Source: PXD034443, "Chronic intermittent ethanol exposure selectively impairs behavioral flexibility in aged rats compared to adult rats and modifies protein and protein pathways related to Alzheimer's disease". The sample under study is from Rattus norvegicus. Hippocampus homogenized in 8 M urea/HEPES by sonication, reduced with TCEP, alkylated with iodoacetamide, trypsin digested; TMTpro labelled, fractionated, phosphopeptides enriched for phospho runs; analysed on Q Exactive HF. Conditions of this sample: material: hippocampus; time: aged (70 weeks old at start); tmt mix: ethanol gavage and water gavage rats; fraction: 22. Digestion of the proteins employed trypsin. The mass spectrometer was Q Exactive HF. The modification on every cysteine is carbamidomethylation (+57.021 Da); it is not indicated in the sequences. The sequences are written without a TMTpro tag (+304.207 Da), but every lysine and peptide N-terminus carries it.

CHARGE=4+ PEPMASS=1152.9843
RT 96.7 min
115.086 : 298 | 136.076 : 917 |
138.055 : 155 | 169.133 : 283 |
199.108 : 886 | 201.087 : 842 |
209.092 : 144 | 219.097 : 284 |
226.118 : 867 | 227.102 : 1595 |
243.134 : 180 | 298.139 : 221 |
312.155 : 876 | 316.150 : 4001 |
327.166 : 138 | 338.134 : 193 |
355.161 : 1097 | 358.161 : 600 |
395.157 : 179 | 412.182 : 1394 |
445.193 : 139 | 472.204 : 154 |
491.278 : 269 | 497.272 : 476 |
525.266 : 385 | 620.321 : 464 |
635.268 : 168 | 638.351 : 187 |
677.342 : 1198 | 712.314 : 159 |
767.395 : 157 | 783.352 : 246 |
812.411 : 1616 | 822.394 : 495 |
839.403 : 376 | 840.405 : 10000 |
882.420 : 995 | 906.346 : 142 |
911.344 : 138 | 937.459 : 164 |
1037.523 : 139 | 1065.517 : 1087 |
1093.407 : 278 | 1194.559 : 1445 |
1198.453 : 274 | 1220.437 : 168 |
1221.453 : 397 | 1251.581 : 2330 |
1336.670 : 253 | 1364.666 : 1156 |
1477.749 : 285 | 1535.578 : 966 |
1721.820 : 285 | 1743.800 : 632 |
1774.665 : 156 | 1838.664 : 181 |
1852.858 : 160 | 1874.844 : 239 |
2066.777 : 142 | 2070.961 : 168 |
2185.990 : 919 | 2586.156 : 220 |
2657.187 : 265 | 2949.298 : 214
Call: GEEGYPQEGILEDMPVDPSSEAYEM[Oxidation]PSEEGYQDYEPEA with a sodium ion in place of a proton (+21.982 Da); the site is not settled 0.80 or GEEGYPQEGILEDMPVDPSSEAYEMP[Oxidation]SEEGYQDYEPEA, carrying a sodium ion in place of a proton (+21.982 Da) at an undetermined site 0.10
Protein: Alpha-synuclein (Snca, P37377) | Protein positions: 103-140 | Measured neutral mass: 4607.908 Da
Fragment ions (first sequence):
  219.10 y2
  316.15 y3
  445.19 y4
  491.28 b2
  620.32 b3
  677.34 b4
  840.41 b5
  937.46 b6
  1065.52 b7
  1194.56 b8
  1251.58 b9
  1364.67 b10
  1477.75 b11
  1743.80 b13
  1874.84 b14
  2070.96 b16
  2185.99 b17
  2586.16 b21
  2657.19 b22
  2949.30 b24
  201.09 y2-18
  298.14 y3-18
  822.39 b5-18
  812.41 a5
  1037.52 a7
  1336.67 a10
  199.11 EP-28 internal
  209.09 EP-18 internal
  226.12 PQ internal
  227.10 EP internal
  243.13 LE internal
  312.16 PVD internal
  355.16 PQE internal
  412.18 PQEG internal
  472.20 PSSEA internal
  525.27 PQEGI internal
  635.27 PSSEAY internal
  638.35 PQEGIL internal
  136.08 Y immonium